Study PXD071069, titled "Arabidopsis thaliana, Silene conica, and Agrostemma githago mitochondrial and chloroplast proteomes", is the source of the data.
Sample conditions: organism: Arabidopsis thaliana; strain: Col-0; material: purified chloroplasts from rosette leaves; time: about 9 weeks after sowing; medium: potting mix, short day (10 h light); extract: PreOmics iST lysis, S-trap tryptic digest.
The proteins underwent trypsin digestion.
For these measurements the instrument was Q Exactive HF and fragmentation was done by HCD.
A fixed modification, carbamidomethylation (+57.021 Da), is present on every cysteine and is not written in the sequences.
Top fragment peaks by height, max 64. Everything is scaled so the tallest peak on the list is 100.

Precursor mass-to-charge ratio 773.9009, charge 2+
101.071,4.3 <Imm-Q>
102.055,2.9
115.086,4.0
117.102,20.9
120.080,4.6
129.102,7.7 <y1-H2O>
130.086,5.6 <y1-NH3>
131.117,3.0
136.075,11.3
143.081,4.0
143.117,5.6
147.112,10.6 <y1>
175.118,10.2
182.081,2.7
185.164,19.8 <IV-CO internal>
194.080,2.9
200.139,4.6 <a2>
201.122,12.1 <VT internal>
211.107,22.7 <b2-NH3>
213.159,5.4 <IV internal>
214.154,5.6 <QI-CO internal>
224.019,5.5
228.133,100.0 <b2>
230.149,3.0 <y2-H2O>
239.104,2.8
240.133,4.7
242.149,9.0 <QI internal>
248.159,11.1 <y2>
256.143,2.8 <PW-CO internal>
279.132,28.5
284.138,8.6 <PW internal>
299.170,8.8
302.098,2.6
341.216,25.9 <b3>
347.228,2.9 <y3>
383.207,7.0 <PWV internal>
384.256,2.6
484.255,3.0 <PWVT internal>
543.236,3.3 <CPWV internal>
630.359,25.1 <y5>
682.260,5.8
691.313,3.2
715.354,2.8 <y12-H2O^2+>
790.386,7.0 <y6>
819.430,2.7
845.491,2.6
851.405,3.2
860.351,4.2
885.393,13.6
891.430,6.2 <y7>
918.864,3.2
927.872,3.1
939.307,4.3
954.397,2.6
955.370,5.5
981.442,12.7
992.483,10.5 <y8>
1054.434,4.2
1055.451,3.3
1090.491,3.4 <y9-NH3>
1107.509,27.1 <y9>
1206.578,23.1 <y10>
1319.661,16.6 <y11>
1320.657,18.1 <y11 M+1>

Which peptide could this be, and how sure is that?
VQIVDTTCPWVTK [0.99]

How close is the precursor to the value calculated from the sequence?
m/z (calc) = 773.9003; error = +0.7 ppm.

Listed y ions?
y1, y2, y3, y5, y6, y7, y8, y9, y10 and y11.

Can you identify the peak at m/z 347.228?
The ion observed at m/z 347.228 is y3. It represents the last 3 residues (VTK), charge 1+.